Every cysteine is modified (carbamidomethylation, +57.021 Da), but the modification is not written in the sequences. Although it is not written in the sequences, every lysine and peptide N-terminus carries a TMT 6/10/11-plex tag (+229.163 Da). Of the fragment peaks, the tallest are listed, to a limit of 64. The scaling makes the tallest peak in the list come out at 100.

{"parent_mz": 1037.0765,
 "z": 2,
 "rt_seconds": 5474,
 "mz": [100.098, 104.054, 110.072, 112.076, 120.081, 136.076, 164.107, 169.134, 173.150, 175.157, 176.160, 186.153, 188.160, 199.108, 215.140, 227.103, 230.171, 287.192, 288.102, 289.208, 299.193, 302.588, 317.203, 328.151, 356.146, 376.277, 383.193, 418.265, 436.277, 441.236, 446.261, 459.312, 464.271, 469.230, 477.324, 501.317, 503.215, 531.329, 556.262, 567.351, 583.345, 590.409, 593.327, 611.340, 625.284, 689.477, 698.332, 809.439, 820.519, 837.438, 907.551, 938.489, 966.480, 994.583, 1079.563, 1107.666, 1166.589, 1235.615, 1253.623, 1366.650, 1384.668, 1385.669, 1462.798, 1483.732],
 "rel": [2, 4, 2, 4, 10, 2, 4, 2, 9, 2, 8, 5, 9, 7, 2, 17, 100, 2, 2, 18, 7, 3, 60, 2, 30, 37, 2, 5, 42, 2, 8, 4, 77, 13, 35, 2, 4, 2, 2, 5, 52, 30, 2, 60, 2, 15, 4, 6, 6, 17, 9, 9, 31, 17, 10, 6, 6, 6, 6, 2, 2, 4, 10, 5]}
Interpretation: SFFPEEISSMVLTK (99%)
Modified residues: only the fixed ones
Formula: C90[13C]8H155N17[15N]2O27S
Explained intensity: 89%
Bonds covered: 12 of 13
Residues whose order the peaks leave open: P4-E5
Peak labels:
y1: 376.277
y2: 477.324
y3: 590.409
y4: 689.477
y5: 820.519
y6: 907.551
y7: 994.583
y8: 1107.666
y11: 1462.798
b1: 317.203
b2: 464.271
b3: 611.340
b5: 837.438
b6: 966.480
b7: 1079.563
b8: 1166.589
b9: 1253.623
b10: 1384.668
b11: 1483.732
y2-18: 459.312
b2-18: 446.261
b3-18: 593.327
b9-18: 1235.615
b10-18: 1366.650
a1: 289.208
a2: 436.277
a3: 583.345
a5: 809.439
a6: 938.489
int(PE-28): 199.108
int(LT): 215.140
int(PE): 227.103
int(PEE): 356.146
int(PEEI): 469.230
int(FPEE): 503.215
int(PEEIS): 556.262
M immonium: 104.054
F immonium: 120.081
tag ion: 230.171

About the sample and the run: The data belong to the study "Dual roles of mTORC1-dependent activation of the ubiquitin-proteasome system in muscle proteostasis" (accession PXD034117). Source species: Mus musculus. The digest was prepared with trypsin. Which instrument? Q Exactive HF.